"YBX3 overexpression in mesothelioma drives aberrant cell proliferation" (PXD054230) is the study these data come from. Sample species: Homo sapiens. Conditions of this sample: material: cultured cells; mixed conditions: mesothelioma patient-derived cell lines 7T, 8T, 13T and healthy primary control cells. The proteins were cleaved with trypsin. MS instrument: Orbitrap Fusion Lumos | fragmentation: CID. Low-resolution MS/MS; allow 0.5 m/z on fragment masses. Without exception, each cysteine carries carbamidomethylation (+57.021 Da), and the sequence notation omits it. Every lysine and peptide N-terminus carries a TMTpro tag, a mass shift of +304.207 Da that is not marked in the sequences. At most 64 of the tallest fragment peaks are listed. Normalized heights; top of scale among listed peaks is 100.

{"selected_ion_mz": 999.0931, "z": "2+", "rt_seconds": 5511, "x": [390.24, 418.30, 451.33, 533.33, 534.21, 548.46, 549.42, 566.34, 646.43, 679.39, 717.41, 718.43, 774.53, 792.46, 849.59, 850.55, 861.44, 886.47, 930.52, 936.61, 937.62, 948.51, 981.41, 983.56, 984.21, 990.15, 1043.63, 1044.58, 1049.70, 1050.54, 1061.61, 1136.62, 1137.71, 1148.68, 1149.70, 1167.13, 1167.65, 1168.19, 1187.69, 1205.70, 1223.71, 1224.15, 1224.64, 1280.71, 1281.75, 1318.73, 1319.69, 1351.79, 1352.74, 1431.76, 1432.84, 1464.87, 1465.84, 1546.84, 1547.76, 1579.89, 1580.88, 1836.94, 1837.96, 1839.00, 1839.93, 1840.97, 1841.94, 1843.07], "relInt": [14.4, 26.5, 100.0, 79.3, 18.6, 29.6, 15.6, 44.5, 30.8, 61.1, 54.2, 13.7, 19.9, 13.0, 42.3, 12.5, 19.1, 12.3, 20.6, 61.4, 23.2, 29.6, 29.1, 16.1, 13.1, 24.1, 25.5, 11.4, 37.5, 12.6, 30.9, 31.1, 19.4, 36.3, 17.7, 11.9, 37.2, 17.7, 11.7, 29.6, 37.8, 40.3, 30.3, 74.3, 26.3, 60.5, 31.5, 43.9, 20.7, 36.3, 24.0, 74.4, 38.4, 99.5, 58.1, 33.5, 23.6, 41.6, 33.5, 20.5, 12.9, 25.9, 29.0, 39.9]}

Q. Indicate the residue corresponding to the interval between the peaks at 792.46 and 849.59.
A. It works out to 57.13, which fits glycine (G) (residue mass 57.02).

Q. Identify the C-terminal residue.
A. Residue: lysine (K).

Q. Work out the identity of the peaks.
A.
451.33 → y1 +K
566.34 → y2 +D
679.39 → y3 +L
792.46 → y4 +I
849.59 → y5 +G
936.61 → y6 +S
1049.70 → y7 +L
1136.62 → y8 +S
1223.71 → y9 +S
1280.71 → y10 +G
1351.79 → y11 +A
1464.87 → y12 +L
1579.89 → y13 +D
418.30 → b1 +I
533.33 → b2 +D
646.43 → b3 +L
717.41 → b4 +A
861.44 → b6 +GS
948.51 → b7 +S
1061.61 → b8 +L
1148.68 → b9 +S
1205.70 → b10 +G
1318.73 → b11 +I
1431.76 → b12 +L
1546.84 → b13 +D
930.52 → b7-H2O
1043.63 → b8-H2O
1187.69 → b10-H2O
390.24 → a1
774.53 → b5 or y4-H2O
990.15 → parent-H2O(2+)
534.21 → b2 iso1
718.43 → b4 iso1
850.55 → y5 iso1
937.62 → y6 iso1
1044.58 → b8-H2O iso1
1050.54 → y7 iso1
1137.71 → y8 iso1
1149.70 → b9 iso1
1281.75 → y10 iso1
1319.69 → b11 iso1
1352.74 → y11 iso1
1432.84 → b12 iso1
1465.84 → y12 iso1
1547.76 → b13 iso1
1580.88 → y13 iso1

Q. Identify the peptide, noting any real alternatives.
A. IDLAGSSLSGILDK - 99%

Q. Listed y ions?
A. y1, y2, y3, y4, y5, y6, y7, y8, y9, y10, y11, y12 and y13.

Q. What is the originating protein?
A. SH3 domain-containing kinase-binding protein 1 (SH3KBP1, Q96B97), residues 439 to 452.